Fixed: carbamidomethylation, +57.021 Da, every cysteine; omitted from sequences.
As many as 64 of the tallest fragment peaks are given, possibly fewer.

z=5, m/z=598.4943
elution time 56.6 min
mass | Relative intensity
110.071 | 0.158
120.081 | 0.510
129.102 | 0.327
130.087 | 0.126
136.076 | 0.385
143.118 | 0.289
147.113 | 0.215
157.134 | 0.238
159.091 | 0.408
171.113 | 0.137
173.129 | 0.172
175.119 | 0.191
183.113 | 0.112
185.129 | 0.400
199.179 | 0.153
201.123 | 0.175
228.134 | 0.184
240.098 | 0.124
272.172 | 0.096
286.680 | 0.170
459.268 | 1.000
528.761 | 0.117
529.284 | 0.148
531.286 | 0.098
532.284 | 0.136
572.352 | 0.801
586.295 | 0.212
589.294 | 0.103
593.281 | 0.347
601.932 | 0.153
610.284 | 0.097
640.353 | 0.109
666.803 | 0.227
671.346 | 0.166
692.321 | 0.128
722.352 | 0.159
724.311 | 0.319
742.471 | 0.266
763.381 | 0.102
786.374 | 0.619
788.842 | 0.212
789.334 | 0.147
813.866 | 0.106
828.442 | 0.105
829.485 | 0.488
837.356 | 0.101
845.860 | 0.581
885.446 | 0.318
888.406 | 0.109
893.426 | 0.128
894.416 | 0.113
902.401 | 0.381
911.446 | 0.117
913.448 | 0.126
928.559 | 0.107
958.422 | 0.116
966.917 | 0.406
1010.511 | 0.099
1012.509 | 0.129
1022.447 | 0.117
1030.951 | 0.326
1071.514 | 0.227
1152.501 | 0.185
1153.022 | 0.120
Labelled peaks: 120.08 -> b2-NH3^2+ | 143.12 -> int(GI-CO) | 171.11 -> int(GI) | 173.13 -> int(VT-CO) | 175.12 -> y1 | 183.11 -> int(VT-H2O) | 201.12 -> int(VT) | 228.13 -> int(NL) | 286.68 -> y5^2+ | 459.27 -> y4 | 528.76 -> b9^2+ | 572.35 -> y5 | 586.30 -> b5 | 593.28 -> b10^2+ | 601.93 -> b15^3+ | 666.80 -> b11^2+ | 724.31 -> b12^2+ | 788.84 -> b13^2+ | 829.49 -> y8 | 845.86 -> b14^2+ | 902.40 -> b15^2+ | 928.56 -> y9 | 966.92 -> b16^2+ | 1022.45 -> b17-NH3^2+ | 1030.95 -> b17^2+
Assignment: RVTNDARENEM(ox)DENLEQVSGIIGNLR
Posterior probability: 99%
Molecular formula: C120H202N40O47S; Theoretical neutral mass: 2987.4367 Da; Precursor error: -0.5 ppm; Share of listed intensity explained: 52%; Backbone bonds with an ion: 14 of 25; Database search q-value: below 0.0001; Taxon: Homo sapiens; Order not shown by the fragments: R1-D5, A6-N9, S19-I21, G23-L25

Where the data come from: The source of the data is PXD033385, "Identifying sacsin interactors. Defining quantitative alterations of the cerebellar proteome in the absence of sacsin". The study covers Homo sapiens and Mus musculus. Sample conditions: strain: C57BL/6; material: cerebellum; genotype: Sacs knockout; extract: whole tissue lysate (8 M urea); method: Orbitrap Exploris 480. Cleavage enzyme: trypsin. The peptide ions were fragmented by HCD.